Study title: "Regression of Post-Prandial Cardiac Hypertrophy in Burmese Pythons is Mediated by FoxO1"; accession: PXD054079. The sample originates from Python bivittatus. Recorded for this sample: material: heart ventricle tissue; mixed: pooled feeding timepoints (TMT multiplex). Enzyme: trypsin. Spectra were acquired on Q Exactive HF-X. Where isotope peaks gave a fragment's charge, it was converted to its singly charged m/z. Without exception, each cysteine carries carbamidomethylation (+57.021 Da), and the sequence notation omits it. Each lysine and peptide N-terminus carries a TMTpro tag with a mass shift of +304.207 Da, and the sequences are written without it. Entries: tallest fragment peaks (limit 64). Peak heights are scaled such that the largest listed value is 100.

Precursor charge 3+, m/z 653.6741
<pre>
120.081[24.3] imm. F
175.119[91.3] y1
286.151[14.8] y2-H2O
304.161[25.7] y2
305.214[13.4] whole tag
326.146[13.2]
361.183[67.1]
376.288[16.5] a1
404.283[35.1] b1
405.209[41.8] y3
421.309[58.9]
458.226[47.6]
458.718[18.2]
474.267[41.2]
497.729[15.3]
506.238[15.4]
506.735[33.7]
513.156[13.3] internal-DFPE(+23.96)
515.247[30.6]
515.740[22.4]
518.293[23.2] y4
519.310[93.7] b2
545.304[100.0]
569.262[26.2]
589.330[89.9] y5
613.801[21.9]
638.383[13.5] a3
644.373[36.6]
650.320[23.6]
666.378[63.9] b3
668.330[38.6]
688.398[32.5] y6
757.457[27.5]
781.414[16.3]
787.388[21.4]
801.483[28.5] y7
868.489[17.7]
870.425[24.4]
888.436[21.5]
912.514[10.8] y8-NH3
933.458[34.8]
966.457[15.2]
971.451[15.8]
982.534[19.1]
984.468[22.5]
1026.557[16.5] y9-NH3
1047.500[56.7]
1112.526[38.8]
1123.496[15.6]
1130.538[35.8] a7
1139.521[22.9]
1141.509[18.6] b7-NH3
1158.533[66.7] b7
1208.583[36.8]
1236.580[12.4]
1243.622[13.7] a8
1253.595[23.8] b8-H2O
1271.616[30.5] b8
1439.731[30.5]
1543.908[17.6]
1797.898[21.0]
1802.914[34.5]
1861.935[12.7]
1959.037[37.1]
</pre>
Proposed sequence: VDFPENQLVALTER, carrying an aluminium ion in place of three protons (+23.958 Da) at an undetermined site
Assignment confidence: strong, 90%
Taxon: Python bivittatus | Measured neutral mass: 1958.000 Da